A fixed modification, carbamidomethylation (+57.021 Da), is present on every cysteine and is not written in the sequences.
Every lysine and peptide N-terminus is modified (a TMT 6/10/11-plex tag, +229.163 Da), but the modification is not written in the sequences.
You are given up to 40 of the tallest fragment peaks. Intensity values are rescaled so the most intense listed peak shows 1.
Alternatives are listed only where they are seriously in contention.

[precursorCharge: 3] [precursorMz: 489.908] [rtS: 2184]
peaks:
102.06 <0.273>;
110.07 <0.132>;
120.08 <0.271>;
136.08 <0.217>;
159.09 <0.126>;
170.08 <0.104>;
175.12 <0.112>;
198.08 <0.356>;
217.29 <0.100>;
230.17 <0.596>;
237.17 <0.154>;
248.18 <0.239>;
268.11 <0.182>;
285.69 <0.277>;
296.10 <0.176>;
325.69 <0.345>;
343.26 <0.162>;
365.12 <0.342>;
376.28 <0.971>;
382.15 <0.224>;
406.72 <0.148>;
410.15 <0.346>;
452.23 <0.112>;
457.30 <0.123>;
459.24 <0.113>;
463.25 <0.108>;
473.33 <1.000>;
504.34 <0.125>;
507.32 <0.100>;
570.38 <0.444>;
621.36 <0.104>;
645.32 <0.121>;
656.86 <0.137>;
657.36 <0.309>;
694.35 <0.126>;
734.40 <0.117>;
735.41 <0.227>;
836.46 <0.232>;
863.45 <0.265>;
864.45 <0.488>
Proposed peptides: {"DNWEELYNR": "fairly high"}
Modified residues: only the fixed ones
Molecular formula: C62[13C]4H95N16[15N]O21
Backbone bonds with an ion: 5 of 8
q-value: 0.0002
Source protein: Aminopeptidase (Npepps, F1M9V7)
Residues: 834-842
Protein's organism: Rattus norvegicus
Neutral mass: 1466.702 Da
Order not fixed by the main ion series: D1-N2, E5-L6, Y7-N8
Ions assigned: {"175.12": "y_1", "452.23": "y_3", "694.35": "y_5", "459.24": "b_2", "645.32": "b_3", "102.06": "imm E", "136.08": "imm Y", "159.09": "imm W", "230.17": "tag ion"}

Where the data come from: Organism(s): Rattus norvegicus. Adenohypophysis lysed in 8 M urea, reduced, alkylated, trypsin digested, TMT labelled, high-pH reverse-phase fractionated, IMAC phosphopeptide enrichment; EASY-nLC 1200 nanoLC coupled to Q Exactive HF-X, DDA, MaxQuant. The sample: material: adenohypophysis; multiplexed conditions: negative control and GnRH (gonadorelin) treated. Protein cleavage by trypsin. The spectra were recorded with HCD fragmentation.